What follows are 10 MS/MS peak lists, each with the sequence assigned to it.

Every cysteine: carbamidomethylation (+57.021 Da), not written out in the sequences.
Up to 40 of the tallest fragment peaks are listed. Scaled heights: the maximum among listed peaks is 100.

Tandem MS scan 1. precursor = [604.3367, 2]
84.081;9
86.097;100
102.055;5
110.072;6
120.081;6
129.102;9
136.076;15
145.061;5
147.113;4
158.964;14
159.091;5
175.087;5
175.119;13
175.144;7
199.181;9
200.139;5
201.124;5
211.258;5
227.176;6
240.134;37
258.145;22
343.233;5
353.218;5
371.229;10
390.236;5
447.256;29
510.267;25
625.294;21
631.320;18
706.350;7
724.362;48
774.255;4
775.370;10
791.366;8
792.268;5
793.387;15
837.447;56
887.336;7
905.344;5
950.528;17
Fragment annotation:
Imm-L/I	86.097
Imm-Y	136.076
b(2)+	145.061
y(1)+	175.119
int. LL-CO	199.181
int. SL	201.124
int. LL	227.176
b(3)-H2O+	240.134
b(3)+	258.145
a(4)+	343.233
b(4)-H2O+	353.218
b(4)+	371.229
y(4)+	510.267
y(5)+	625.294
y(6)-H2O+	706.350
y(6)+	724.362
y(7)+	837.447
y(8)+	950.528
Possible identities:
  GSLLLVDYTAR	0.99
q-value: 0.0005
Measured neutral mass: 1206.659 Da

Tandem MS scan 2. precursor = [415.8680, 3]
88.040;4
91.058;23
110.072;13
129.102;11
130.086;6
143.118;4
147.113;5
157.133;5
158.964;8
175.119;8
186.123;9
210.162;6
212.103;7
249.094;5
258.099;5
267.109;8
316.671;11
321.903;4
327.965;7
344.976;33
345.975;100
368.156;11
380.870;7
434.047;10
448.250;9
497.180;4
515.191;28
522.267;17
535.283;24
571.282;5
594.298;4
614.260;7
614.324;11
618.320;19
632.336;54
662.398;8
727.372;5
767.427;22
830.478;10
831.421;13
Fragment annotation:
Imm-H	110.072
y(1)+	175.119
b(4)++	258.099
b(2)+	267.109
y(6)++	316.671
b(3)+	368.156
y(4)+	448.250
b(4)-H2O+	497.180
b(4)+	515.191
y(5)+	535.283
b(5)+	614.260
y(6)-H2O+	614.324
y(6)+	632.336
Possible identities:
  HETM[Oxidation]VPSSSVR	0.99
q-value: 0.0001
Measured neutral mass: 1244.582 Da

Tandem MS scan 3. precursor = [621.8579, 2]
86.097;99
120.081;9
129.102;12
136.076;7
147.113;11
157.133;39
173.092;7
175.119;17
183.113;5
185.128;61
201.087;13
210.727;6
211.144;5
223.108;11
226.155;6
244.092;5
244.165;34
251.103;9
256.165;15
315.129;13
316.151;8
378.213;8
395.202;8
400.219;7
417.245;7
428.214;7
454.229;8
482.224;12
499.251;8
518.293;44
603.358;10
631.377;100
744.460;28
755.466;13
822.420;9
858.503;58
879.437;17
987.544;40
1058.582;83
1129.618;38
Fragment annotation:
Imm-L/I	86.097
a(2)+	157.133
int. AE-CO	173.092
y(1)+	175.119
b(2)+	185.128
int. AE	201.087
int. EN	244.092
b(3)+	256.165
int. AEN	315.129
y(3)-NH3+	400.219
y(3)+	417.245
int. AENI	428.214
b(5)-NH3+	482.224
b(5)+	499.251
y(4)+	518.293
y(5)+	631.377
y(6)+	744.460
y(7)+	858.503
y(8)+	987.544
y(9)+	1058.582
y(10)+	1129.618
Possible identities:
  IAAENIITLER	0.99
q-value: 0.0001
Measured neutral mass: 1241.701 Da

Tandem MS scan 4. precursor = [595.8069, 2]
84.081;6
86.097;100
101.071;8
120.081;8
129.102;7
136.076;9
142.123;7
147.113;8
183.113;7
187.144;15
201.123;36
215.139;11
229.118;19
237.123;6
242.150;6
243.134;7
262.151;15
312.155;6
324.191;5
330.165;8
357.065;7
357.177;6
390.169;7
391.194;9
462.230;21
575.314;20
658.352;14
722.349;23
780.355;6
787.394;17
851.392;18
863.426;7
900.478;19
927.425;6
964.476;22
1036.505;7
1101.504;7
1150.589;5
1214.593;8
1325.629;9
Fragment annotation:
Imm-K-NH3	84.081
Imm-L/I	86.097
Imm-Q	101.071
y(1)-H2O+	129.102
y(1)+	147.113
a(2)+	187.144
b(2)+	215.139
b(3)-H2O+	312.155
b(3)+	330.165
int. DLQ	357.177
Possible identities:
  ITDLQLNMDK	0.90
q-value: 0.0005
Measured neutral mass: 1189.599 Da

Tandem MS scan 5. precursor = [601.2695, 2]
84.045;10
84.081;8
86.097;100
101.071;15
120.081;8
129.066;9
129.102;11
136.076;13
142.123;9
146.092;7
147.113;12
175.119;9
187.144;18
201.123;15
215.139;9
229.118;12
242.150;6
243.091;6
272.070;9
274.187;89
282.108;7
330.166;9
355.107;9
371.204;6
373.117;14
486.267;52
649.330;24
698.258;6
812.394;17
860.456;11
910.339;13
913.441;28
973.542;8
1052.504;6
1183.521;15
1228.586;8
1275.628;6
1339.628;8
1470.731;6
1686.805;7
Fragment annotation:
Imm-Q-NH3	84.045
a(1)+	101.071
Imm-Y	136.076
y(1)+	175.119
b(2)-NH3+	272.070
y(2)+	274.187
y(3)-H2O+	371.204
b(3)-NH3+	373.117
y(4)+	486.267
y(5)+	649.330
b(5)-H2O+	698.258
y(6)+	812.394
b(7)-H2O+	910.339
y(7)+	913.441
Possible identities:
  QCTYYPDVR	0.99
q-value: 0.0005
Measured neutral mass: 1200.524 Da

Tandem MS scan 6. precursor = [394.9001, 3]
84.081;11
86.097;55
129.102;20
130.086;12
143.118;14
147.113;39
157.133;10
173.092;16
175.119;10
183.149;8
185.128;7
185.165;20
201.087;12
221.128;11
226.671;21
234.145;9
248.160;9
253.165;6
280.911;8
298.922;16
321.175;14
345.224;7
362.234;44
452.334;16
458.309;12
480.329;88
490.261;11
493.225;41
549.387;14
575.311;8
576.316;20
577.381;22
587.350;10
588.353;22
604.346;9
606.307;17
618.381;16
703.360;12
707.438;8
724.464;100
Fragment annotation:
Imm-K-NH3	84.081
Imm-L/I	86.097
y(1)-H2O+	129.102
y(1)-NH3+	130.086
y(1)+	147.113
b(3)-H2O++	175.119
y(2)+	234.145
b(2)-NH3+	253.165
y(3)+	321.175
a(4)+	452.334
b(4)+	480.329
y(5)+	493.225
a(5)+	549.387
b(5)+	577.381
y(6)+	606.307
y(7)+	703.360
Possible identities:
  LRPLPLGDSSK	0.99
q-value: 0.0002
Measured neutral mass: 1181.678 Da

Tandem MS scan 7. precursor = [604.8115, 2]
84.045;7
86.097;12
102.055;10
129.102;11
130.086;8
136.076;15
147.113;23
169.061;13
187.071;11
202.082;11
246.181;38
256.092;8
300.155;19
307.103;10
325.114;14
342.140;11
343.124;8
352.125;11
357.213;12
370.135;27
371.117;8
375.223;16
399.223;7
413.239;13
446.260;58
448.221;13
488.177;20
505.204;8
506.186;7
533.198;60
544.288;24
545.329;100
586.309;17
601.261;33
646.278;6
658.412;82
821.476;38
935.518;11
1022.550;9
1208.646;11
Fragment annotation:
Imm-E-H2O	84.045
Imm-L/I	86.097
a(1)+	102.055
y(1)-H2O+	129.102
y(1)-NH3+	130.086
Imm-Y	136.076
y(1)+	147.113
b(2)-H2O+	169.061
b(2)+	187.071
int. SN	202.082
y(2)+	246.181
b(3)-H2O+	256.092
int. VAE	300.155
y(3)-H2O+	357.213
b(4)-H2O+	370.135
b(4)-NH3+	371.117
y(3)+	375.223
int. VAEV	399.223
int. IVAE	413.239
y(4)+	446.260
b(5)-H2O+	533.198
y(5)+	545.329
b(6)-H2O+	646.278
y(6)+	658.412
y(7)+	821.476
y(8)+	935.518
y(9)+	1022.550
Possible identities:
  EGSNYIVAEVK	0.99
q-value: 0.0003
Measured neutral mass: 1207.608 Da

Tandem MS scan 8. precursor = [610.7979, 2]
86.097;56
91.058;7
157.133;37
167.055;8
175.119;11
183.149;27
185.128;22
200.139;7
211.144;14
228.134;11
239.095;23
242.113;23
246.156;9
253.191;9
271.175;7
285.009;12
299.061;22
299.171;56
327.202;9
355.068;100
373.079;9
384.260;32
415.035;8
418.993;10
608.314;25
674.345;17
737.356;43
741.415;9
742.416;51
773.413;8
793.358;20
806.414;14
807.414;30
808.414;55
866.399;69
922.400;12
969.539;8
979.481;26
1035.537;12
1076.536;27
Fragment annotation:
Imm-L/I	86.097
y(1)+	175.119
b(3)+	242.113
y(2)+	246.156
y(5)+	608.314
y(6)+	737.356
y(7)+	866.399
y(8)+	979.481
y(9)+	1076.536
Possible identities:
  SGPLEEFNTAR	0.99
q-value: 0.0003
Measured neutral mass: 1219.581 Da

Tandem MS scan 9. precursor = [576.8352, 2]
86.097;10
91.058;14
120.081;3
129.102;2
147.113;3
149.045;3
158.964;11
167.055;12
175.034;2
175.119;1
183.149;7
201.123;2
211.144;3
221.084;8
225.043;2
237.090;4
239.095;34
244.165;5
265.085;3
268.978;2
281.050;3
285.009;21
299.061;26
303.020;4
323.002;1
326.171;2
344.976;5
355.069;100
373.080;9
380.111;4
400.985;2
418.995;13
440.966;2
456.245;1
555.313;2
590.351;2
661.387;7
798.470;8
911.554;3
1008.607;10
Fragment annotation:
Imm-L/I	86.097
y(1)-H2O+	129.102
y(1)+	147.113
y(2)+	244.165
y(7)+	798.470
y(8)+	911.554
y(9)+	1008.607
Possible identities:
  GSPIDLLNVPK	0.90
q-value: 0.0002
Measured neutral mass: 1151.656 Da

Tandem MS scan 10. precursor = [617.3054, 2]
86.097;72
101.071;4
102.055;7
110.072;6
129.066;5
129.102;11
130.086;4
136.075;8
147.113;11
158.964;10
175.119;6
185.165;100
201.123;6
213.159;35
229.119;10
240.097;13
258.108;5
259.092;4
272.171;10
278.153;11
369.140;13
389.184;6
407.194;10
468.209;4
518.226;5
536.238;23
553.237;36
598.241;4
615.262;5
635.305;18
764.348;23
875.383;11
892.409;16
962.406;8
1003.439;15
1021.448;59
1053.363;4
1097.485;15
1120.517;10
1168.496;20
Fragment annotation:
Imm-L/I	86.097
Imm-Q	101.071
Imm-E	102.055
y(1)-H2O+	129.102
y(1)-NH3+	130.086
y(1)+	147.113
a(2)+	185.165
int. VE-CO	201.123
b(2)+	213.159
int. VE	229.119
int. EQ-H2O	240.097
int. EQ	258.108
int. EE	259.092
y(2)+	278.153
y(3)-H2O+	389.184
y(3)+	407.194
y(4)-H2O+	518.226
y(4)+	536.238
y(5)+	635.305
y(6)+	764.348
y(7)-NH3+	875.383
y(7)+	892.409
y(8)-H2O+	1003.439
y(8)+	1021.448
y(9)+	1120.517
Possible identities:
  LVEQEVEEMK	0.99
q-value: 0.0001
Measured neutral mass: 1232.596 Da

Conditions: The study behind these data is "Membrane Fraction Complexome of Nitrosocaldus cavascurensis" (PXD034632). This one is from Candidatus Nitrosocaldus cavascurensis. enzyme=trypsin. Data were collected on Q Exactive HF. Processing: isotope clusters collapsed and converted to charge 1; other peaks left as measured.